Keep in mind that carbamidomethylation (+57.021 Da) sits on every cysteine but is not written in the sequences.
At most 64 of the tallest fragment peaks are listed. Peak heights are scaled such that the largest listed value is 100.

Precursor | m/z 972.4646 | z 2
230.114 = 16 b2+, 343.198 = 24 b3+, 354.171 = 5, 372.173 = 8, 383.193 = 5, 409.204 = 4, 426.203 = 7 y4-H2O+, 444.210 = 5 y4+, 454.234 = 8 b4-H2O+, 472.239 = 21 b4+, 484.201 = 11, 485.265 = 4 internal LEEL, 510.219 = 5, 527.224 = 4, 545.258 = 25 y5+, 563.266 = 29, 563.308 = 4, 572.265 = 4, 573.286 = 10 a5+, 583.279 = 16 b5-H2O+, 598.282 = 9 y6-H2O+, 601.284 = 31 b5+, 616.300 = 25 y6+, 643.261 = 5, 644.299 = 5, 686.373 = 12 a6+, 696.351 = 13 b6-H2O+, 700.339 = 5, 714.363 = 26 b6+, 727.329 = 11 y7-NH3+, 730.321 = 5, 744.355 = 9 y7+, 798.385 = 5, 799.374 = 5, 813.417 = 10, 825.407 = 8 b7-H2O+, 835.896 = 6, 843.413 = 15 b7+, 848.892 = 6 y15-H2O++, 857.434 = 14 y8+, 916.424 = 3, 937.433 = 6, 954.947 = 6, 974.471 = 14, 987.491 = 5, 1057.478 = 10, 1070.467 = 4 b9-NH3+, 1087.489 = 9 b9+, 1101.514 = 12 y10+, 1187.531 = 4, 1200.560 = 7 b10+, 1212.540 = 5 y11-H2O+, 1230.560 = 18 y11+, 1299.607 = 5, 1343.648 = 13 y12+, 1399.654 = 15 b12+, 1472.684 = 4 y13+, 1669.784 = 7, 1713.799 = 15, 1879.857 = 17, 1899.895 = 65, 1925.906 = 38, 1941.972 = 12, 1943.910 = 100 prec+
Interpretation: TQLEELEDELQATED(-18.01)AK
Confidence: 45%
Close rivals: TQLEELEDELQATE(-18.01)DAK (prob. 35%); TQLEELEDELQAT(-18.01)EDAK (prob. 5%)
The peaks do not settle the modification site.
Measured neutral mass: 1942.915 Da

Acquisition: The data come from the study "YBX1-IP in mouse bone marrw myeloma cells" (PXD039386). Sample source (organism): Mus musculus. Proteins interacting with YBX1 were immunoprecipitated from total lysate of mouse bone marrow myeloma cells using a YBX1 antibody and identified by mass spectrometry. Proteolysis: trypsin. Acquired on Q Exactive HF with CID.